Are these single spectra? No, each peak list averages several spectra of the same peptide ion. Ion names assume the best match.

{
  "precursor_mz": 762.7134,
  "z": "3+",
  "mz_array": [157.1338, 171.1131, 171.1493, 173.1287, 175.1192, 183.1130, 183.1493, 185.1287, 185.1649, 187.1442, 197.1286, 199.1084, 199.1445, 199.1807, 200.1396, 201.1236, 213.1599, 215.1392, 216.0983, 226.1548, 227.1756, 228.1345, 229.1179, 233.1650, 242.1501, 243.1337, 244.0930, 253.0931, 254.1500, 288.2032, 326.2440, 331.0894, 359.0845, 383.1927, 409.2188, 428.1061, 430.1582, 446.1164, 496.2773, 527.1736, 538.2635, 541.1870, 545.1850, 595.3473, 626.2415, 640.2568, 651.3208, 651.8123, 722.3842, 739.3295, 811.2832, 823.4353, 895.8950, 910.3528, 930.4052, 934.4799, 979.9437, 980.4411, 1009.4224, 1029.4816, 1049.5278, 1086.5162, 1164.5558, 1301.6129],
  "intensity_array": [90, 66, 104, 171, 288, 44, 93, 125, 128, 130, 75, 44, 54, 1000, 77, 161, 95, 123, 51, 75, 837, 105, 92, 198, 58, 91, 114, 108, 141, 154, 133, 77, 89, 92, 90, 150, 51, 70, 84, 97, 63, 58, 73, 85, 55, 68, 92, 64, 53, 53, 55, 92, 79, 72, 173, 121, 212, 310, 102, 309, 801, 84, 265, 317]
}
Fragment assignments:
175.1192: y1
409.2188: y3
538.2635: y4
722.3842: y6
823.4353: y7
1049.5278: y9
1164.5558: y10
1301.6129: y11
227.1756: b2
326.2440: b3
199.1807: a2
157.1338: internal AL-CO
171.1493: internal VV-CO
173.1287: internal SI-CO
183.1130: internal SI-H2O
185.1287: internal AL
185.1649: internal LV-CO
199.1445: internal VV
201.1236: internal SI
213.1599: internal LV
215.1392: internal LE-CO
243.1337: internal LE
253.0931: internal HD
Ranked matches:
1) LLVVCGPCSIHDPETALEYAR: 99%
Modified residues: none; Elemental formula: C100H160N26O31S2; Theoretical neutral mass: 2285.1184 Da; Cleavages seen: 10 of 20; Protein's organism: Escherichia coli

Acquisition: The analysed material came from Escherichia coli. Fragmentation was carried out by HCD.